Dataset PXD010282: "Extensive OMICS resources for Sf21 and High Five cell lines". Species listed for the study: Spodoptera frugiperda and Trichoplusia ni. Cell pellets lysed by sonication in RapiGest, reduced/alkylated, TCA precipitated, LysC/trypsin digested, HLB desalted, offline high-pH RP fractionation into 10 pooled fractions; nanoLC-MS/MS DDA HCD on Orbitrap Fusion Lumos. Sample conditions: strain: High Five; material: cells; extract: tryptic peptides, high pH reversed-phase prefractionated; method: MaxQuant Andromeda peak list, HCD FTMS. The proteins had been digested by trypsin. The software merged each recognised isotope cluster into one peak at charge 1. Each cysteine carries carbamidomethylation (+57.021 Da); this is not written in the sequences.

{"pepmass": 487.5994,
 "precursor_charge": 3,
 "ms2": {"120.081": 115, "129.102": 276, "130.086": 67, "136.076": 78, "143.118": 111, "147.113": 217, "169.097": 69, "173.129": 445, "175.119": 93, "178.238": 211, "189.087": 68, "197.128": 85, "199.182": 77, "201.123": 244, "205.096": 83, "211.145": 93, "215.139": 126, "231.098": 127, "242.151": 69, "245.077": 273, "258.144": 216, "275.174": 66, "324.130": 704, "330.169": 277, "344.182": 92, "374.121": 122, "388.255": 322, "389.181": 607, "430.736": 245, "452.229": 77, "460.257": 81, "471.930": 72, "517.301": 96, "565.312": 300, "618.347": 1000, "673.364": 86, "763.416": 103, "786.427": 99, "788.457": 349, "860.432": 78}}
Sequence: TVELTEGITELQK - confident, 99%
Modified residues: none; Calculated mass: 1459.7770 Da; Error: -0.4 ppm; Backbone bonds with an ion: 8 of 12; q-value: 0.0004; Protein's organism: Trichoplusia ni; Neutral mass: 1459.776 Da; Stretches of unproven order: T1-V2, L4-E6, G7-I8
Fragment ions: {"129.10": "y1-H2O", "130.09": "y1-NH3", "147.11": "y1", "173.13": "a2", "197.13": "internal LT-H2O", "201.12": "b2", "215.14": "internal LT", "231.10": "internal TE", "242.15": "internal LQ", "258.14": "y2-NH3", "275.17": "y2", "330.17": "b3", "344.18": "internal ELT", "388.26": "y3", "517.30": "y4", "618.35": "y5", "788.46": "y7"}